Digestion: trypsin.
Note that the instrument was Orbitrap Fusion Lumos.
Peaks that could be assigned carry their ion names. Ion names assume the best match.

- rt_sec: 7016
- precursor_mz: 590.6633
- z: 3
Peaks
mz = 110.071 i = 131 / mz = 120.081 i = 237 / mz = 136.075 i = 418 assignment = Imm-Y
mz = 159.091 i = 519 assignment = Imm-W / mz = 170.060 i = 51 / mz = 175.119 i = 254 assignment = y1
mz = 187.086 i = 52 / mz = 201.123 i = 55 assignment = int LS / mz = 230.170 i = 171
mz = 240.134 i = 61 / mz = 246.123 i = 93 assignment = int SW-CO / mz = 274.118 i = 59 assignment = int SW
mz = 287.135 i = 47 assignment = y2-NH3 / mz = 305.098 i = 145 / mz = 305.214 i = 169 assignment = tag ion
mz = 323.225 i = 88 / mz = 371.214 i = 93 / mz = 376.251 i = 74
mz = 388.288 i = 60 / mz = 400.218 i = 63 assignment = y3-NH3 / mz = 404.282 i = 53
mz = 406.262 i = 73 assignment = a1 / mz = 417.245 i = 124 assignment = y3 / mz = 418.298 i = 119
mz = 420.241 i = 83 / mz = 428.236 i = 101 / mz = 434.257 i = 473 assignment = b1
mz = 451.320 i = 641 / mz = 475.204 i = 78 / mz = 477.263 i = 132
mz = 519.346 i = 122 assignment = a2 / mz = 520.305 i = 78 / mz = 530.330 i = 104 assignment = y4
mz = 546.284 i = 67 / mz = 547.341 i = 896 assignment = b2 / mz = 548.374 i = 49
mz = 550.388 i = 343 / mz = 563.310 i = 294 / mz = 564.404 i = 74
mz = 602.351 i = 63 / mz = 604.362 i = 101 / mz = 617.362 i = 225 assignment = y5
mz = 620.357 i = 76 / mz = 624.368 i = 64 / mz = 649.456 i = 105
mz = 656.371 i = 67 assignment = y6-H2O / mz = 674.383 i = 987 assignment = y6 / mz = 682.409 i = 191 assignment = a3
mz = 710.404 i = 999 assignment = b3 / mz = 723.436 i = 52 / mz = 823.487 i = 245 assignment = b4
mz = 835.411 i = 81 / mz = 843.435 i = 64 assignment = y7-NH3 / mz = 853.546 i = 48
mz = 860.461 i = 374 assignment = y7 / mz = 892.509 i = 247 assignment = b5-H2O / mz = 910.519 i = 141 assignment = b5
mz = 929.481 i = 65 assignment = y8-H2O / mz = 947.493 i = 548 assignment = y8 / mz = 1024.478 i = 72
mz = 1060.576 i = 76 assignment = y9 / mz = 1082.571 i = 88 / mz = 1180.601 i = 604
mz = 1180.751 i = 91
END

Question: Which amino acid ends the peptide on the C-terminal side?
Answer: Arginine, i.e. R.

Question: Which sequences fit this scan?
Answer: (tmtpro)-ELYLSWGSILER
Est. probability: 99%